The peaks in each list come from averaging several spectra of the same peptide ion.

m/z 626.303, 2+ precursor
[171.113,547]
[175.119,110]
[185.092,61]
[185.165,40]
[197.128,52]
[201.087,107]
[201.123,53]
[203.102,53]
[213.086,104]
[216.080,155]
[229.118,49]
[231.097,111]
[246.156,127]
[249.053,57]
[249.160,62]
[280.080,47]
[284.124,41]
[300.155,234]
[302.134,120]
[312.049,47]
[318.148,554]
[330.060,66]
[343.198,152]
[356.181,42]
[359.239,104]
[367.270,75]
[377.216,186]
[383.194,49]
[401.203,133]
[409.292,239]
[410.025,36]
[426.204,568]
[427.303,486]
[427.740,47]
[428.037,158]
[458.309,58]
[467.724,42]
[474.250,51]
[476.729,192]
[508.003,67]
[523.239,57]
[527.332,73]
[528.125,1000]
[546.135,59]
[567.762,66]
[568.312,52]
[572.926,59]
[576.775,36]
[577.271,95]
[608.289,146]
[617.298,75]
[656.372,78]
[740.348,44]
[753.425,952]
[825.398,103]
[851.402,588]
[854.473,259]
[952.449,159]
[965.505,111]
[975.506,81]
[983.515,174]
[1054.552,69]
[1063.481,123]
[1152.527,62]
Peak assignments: y1 175.119, y2 246.156, y3 359.239, y4 458.309, y7 851.402, y7^2 426.204, y8 952.449, y8^2 476.729, y10 1152.527, b2 171.113, b3 300.155, b4 401.203, y5-H3PO4 527.332, y6-H3PO4 656.372, y7-H3PO4 753.425, y7-H3PO4^2 377.216, y8-H3PO4 854.473, y8-H3PO4^2 427.740, y8-H2O^2 467.724, y9-H3PO4 983.515, y9-H2O 1063.481, y10-H3PO4 1054.552, y10-H2O^2 567.762, b4-H2O 383.194, precursor-H2O^2 617.298, int AE 201.087, int ET-CO 203.102, int ET-H2O 213.086, int ET 231.097, int AET-H2O 284.124, int AET 302.134
ID: VAETPES[Phospho]VIAR - firm, 99%
Monoisotopic mass: 1250.5908 Da | Intensity explained: 56% | Stretches of unproven order: P5-S7

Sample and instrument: This one is from Escherichia coli. The experiment used HCD for fragmentation.